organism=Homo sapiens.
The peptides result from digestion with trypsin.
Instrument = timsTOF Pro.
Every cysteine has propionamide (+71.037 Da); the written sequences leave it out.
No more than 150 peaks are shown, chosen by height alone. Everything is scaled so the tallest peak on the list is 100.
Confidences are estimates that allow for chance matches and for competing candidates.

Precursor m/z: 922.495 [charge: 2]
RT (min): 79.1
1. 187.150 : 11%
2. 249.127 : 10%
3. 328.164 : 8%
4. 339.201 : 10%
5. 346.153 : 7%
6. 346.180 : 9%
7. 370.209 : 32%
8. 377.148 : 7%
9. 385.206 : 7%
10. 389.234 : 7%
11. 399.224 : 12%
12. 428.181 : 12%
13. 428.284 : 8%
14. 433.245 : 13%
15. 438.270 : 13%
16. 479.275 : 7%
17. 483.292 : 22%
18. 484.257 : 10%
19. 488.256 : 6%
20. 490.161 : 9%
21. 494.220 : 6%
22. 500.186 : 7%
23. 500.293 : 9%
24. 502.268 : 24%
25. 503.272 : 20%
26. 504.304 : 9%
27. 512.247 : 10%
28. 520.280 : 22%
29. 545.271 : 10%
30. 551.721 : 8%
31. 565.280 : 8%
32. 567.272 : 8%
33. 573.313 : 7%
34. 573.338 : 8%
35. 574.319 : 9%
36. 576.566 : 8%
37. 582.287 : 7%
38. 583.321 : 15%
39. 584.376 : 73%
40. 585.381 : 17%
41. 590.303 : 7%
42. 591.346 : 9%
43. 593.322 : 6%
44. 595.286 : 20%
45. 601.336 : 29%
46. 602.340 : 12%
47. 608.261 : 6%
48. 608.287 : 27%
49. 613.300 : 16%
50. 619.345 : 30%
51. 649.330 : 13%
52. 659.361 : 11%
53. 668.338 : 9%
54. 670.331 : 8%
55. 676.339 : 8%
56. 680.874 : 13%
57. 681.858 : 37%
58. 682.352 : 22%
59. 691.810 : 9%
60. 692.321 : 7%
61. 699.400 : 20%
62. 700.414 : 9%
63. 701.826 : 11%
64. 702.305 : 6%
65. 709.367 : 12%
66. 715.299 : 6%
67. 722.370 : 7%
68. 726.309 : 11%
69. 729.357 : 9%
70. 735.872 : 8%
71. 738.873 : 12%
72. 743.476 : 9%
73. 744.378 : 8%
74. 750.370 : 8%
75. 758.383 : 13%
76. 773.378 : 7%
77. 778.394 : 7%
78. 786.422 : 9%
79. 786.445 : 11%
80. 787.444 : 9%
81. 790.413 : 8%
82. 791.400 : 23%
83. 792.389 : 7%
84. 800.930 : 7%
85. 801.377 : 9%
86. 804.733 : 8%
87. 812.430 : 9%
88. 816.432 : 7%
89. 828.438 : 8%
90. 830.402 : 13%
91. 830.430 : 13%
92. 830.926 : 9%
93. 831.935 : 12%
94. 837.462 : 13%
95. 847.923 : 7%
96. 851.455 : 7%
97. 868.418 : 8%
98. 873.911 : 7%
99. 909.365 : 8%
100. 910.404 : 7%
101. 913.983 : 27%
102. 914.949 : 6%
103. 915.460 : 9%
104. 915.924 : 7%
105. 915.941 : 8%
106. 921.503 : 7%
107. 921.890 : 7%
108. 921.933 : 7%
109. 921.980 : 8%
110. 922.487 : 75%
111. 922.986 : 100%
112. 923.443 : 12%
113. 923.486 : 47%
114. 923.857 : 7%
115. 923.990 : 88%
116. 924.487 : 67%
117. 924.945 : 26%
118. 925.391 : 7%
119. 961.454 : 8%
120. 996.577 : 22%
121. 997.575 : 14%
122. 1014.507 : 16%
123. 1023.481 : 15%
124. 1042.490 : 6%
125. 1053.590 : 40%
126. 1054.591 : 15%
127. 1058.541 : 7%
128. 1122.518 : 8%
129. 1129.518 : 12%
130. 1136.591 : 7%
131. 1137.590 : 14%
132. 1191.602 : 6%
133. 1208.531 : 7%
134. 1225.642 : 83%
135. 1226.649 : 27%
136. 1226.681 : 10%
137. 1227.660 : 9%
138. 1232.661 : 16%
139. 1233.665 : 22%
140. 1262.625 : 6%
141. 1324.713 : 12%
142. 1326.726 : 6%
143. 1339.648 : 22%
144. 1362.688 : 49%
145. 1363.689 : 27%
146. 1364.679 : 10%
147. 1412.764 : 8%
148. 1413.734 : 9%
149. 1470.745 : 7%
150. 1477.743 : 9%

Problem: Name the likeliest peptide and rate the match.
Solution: {"LAFTSVGDGPLSDPIQVK": "firm"}

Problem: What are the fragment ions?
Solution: 1225.642 y12+, 584.376 y5+, 1053.590 y10+, 619.345 b6+, 601.336 b6-H2O+, 913.983 prec-NH3++, 1226.649 y12+ M+1, 502.268 b5-H2O+, 791.400 b8+, 520.280 b5+, 1339.648 b14-H2O+, 996.577 y9+, 699.400 y6+, 585.381 y5+ M+1, 1054.591 y10+ M+1, 997.575 y9+ M+1, 438.270 int. PIQV, 830.402 b9-H2O+, 830.430 y16++, 433.245 b4+, 602.340 b6-H2O+ M+1, 1324.713 y13+, 786.445 y7+, 339.201 int. PIQ, 1227.660 y12+ M+2, 830.926 y16++ M+1, 787.444 y7+ M+1, 773.378 b8-H2O+, 1470.745 b15+, 1058.541 b11+